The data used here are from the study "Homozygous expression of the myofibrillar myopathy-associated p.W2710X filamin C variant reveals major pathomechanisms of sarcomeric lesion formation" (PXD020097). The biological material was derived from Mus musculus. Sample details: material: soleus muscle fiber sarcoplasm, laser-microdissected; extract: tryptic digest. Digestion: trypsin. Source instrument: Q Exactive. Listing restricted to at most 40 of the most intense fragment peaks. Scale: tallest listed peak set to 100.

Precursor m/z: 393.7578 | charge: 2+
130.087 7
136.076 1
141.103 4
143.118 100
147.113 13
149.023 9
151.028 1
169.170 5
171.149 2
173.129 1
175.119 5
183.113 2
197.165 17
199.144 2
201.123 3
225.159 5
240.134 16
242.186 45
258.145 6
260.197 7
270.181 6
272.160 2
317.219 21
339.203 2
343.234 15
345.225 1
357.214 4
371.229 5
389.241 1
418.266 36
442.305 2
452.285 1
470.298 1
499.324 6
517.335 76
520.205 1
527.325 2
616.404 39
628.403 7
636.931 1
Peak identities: 130.087: y1-NH3+, 143.118: a1+, 147.113: y1+, 171.149: internal VV-CO, 199.144: internal VV, 201.123: y4-NH3++, 240.134: internal VTG-H2O, 242.186: a2+, 258.145: internal VTG, 260.197: y2+, 270.181: b2+, 272.160: internal TGL, 317.219: y3+, 357.214: internal VVTG, 371.229: internal VTGL, 418.266: y4+, 442.305: a4+, 452.285: b4-H2O+, 470.298: b4+, 499.324: y5-H2O+, 517.335: y5+, 527.325: b5+, 616.404: y6+
Rank 1: (cam)-LVVTGLK
How sure: probable
Modifications: carbamidomethylation on the N-terminus; Precursor mass error: -0.1 ppm; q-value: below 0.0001; Source protein: Titin (Ttn, A2ASS6); Location: 18269-18275; Observed mass: 785.501 Da; Order taken from the database: none